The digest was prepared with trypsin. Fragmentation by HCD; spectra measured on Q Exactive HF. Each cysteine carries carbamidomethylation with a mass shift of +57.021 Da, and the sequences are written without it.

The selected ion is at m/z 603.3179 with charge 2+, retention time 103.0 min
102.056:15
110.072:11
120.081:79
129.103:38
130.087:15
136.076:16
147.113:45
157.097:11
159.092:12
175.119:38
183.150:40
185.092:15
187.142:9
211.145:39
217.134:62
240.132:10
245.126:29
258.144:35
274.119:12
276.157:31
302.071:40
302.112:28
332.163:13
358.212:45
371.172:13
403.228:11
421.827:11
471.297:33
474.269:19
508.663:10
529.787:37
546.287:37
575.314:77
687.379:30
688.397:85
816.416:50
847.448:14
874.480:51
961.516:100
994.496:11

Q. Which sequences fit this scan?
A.
  FPSWLTALDR, probability 0.99

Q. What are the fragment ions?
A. [(175.119, "y1"), (403.228, "y3"), (474.269, "y4"), (575.314, "y5"), (688.397, "y6"), (874.480, "y7"), (961.516, "y8"), (529.787, "y9^2"), (245.126, "b2"), (332.163, "b3"), (217.134, "a2"), (157.097, "int(PS-CO)"), (185.092, "int(PS)"), (274.119, "int(SW)"), (371.172, "int(PSW)"), (120.081, "Imm-F"), (159.092, "Imm-W")]

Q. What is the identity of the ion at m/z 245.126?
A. m/z 245.126 = b2; the first 2 residues (FP), charge 1+.

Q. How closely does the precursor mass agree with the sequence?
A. Calc. m/z 603.3193, error -2.3 ppm.

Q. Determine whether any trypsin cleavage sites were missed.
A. No, none.

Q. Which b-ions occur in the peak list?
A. b2 and b3.